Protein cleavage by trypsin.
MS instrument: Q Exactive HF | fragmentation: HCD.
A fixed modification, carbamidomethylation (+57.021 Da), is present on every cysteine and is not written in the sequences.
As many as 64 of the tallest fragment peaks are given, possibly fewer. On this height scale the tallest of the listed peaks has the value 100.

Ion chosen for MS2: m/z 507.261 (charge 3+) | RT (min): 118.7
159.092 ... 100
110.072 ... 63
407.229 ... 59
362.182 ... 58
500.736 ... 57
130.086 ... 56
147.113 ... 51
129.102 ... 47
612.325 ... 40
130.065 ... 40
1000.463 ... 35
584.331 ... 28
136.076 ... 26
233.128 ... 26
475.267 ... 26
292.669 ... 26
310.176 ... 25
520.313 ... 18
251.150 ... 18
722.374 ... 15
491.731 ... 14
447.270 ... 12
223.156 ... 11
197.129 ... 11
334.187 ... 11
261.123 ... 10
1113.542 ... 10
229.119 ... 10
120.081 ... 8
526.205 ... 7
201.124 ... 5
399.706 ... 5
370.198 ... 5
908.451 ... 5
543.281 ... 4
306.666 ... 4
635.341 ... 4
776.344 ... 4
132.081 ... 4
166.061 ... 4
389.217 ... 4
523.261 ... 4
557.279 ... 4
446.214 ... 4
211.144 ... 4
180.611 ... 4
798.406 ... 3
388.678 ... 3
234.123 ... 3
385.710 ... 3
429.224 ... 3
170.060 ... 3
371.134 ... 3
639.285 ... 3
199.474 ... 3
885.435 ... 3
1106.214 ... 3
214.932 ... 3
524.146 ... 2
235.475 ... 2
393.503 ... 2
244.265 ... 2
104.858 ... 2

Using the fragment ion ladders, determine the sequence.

For precursor m/z 507.261 and charge 3+: neutral mass 1518.761 Da.

Stepping through the y ions from the C-terminus, beginning from water plus a proton (19.018):
y1 147.113: +128.095 = K
y2 310.176: +163.063 = Y
y3 407.229: +97.053 = P
y4 520.313: +113.084 = L/I
y5 635.341: +115.028 = D
y6 722.374: +87.033 = S
y7 908.451: +186.077 = W
MH+ minus the last y ion: 611.32 = an unresolved gap

With a proton (1.007) as the starting point, the b ladder from the N-terminus reads:
b? 362.182: +361.175 = an unresolved gap
b? 475.267: +113.085 = L/I
b? 612.325: +137.058 = H
b? 798.406: +186.081 = W
b? 885.435: +87.029 = S
b? 1000.463: +115.028 = D
b? 1113.542: +113.079 = L/I
Interval from the last b ion to the full peptide (MH+ less H2O): 388.22 = an unresolved gap

Reading, N- to C-terminus: <361.175>LHWSDLPYK (unresolved stretches are given as masses). Mass does not tell L from I, so L stands for either.

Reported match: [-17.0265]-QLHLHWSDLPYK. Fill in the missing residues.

361.175: [-17.0265]-QLH, 361.175 by calculation
Its calculated mass is 1518.762 Da, and the precursor gives 1518.761.

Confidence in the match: 99%
Marked peaks: 147.113 is y1, 310.176 is y2, 407.229 is y3, 520.313 is y4, 635.341 is y5, 722.374 is y6, 908.451 is y7, 523.261 is y8^2+, 362.182 is b3, 475.267 is b4, 612.325 is b5, 306.666 is b5^2+, 798.406 is b6, 399.706 is b6^2+, 885.435 is b7, 1000.463 is b8, 500.736 is b8^2+, 1113.542 is b9, 557.279 is b9^2+, 129.102 is y1-H2O, 130.086 is y1-NH3, 389.217 is y3-H2O, 446.214 is y7-NH3^2+, 491.731 is b8-H2O^2+, 197.129 is a2, 334.187 is a3, 447.270 is a4, 584.331 is a5, 201.124 is int(DL-CO), 211.144 is int(LP), 223.156 is int(LH-CO), 229.119 is int(DL), 233.128 is int(PY-CO), 251.150 is int(LH), 261.123 is int(PY), 526.205 is int(HWSD), 110.072 is imm(H), 136.076 is imm(Y), 159.092 is imm(W)